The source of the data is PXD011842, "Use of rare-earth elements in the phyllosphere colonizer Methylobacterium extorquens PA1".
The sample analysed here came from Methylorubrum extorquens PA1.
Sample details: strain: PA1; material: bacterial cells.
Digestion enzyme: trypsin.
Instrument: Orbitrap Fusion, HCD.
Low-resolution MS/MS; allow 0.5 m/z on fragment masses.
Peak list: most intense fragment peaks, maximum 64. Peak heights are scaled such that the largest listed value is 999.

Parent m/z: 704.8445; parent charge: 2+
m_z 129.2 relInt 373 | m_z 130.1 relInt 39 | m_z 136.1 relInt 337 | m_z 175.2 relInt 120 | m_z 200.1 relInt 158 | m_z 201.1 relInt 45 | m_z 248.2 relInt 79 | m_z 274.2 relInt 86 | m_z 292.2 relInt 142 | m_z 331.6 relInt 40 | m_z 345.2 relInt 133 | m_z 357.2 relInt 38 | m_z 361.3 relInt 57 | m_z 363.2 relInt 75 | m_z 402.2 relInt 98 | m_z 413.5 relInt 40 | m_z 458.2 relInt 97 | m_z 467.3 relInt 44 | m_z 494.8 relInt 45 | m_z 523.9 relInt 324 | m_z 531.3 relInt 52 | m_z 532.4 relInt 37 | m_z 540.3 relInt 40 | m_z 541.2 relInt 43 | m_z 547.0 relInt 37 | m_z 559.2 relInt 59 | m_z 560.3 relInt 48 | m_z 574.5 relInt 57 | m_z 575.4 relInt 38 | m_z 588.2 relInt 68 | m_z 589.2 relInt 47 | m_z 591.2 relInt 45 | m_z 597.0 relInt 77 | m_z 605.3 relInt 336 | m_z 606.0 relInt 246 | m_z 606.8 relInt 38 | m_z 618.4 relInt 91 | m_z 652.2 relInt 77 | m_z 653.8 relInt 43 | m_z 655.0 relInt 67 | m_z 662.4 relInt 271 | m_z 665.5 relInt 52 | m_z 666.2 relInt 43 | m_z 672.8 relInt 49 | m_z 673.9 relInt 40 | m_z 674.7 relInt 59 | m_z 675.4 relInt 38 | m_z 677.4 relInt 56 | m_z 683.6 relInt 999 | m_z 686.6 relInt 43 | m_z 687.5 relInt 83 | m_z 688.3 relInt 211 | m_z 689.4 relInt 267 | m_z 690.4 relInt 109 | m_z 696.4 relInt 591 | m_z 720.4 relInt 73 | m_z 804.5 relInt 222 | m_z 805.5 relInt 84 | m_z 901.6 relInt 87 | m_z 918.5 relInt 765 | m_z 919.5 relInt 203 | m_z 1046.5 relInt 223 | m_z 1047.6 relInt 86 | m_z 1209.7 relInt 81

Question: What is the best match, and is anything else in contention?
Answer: [Carbamyl]-GVYKNDASEQVR
ID confidence: high

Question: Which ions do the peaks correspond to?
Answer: imm. Y = 136.1, y1+ = 175.2, b2+ = 200.1, y2+ = 274.2, b3-H2O+ = 345.2, b3+ = 363.2, y3+ = 402.2, y9++ = 523.9, y4+ = 531.3, b5-NH3+ = 588.2, b5+ = 605.3, y5+ = 618.4, y11++ = 655.0, y6+ = 689.4, y6+ M+1 = 690.4, b6+ = 720.4, y7+ = 804.5, y7+ M+1 = 805.5, y8+ = 918.5, y8+ M+1 = 919.5, y9+ = 1046.5, y9+ M+1 = 1047.6, y10+ = 1209.7

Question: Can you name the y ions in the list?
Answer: y1, y2, y3, y4, y5, y6, y7, y8, y9, y10 and y11.

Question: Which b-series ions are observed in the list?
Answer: b2, b3, b5 and b6.